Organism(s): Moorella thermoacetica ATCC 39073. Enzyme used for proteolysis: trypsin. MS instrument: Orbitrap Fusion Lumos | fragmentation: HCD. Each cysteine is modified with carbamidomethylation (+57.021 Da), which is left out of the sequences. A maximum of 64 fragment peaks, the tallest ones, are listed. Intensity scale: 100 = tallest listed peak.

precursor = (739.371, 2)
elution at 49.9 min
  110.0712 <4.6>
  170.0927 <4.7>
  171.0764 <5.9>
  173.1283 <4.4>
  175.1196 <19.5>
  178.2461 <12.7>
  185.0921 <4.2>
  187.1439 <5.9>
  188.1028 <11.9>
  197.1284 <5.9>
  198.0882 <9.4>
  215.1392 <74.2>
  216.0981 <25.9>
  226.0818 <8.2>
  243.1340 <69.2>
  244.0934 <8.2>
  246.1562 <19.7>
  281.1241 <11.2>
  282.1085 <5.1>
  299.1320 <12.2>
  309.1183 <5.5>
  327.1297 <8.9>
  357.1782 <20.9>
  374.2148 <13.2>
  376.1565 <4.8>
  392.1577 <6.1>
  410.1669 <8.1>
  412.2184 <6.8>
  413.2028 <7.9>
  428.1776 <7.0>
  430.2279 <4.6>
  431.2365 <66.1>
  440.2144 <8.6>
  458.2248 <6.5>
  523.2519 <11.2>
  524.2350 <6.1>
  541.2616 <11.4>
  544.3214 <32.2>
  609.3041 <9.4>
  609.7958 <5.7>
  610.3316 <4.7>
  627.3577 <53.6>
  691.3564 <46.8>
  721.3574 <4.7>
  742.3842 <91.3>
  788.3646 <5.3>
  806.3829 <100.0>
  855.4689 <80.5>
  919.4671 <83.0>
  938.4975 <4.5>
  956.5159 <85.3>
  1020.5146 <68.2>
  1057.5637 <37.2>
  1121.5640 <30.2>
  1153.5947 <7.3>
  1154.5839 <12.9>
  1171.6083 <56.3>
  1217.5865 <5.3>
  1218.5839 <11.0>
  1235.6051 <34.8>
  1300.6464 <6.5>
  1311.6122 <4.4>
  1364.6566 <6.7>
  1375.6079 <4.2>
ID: LENTTLDM[Oxidation]LGQAR
Confidence: very strong, 99%
Mods: oxidation on M8
Monoisotopic mass: 1476.7242 Da
Explained intensity: 86%
Observed mass: 1476.727 Da
Order taken from the database: none
Assigned peaks: 806.3829: y_7, 742.3842: y_7-CH4SO, 956.5159: y_9-CH4SO, 919.4671: y_8, 855.4689: y_8-CH4SO, 215.1392: a_2, 243.1340: b_2, 1020.5146: y_9, 431.2365: y_4, 1171.6083: y_11-CH4SO, 627.3577: y_6-CH4SO, 691.3564: y_6, 1057.5637: y_10-CH4SO, 1235.6051: y_11, 544.3214: y_5, 1121.5640: y_10, 216.0981: internal-NT, 357.1782: b_3, 246.1562: y_2, 175.1196: y_1, 374.2148: y_3, 188.1028: internal-NT-CO, 541.2616: b_5-H2O, 1218.5839: y_11-NH3, 609.3041: y_11-H2O^2, 198.0882: internal-NT-H2O, 440.2144: b_4-H2O, 226.0818: internal-EN-H2O, 244.0934: internal-EN, 1364.6566: y_12, 458.2248: b_4, 1300.6464: y_12-CH4SO, 609.7958: y_11-NH3^2, 1217.5865: y_11-H2O, 376.1565: internal-LDM[Oxidation], 430.2279: a_4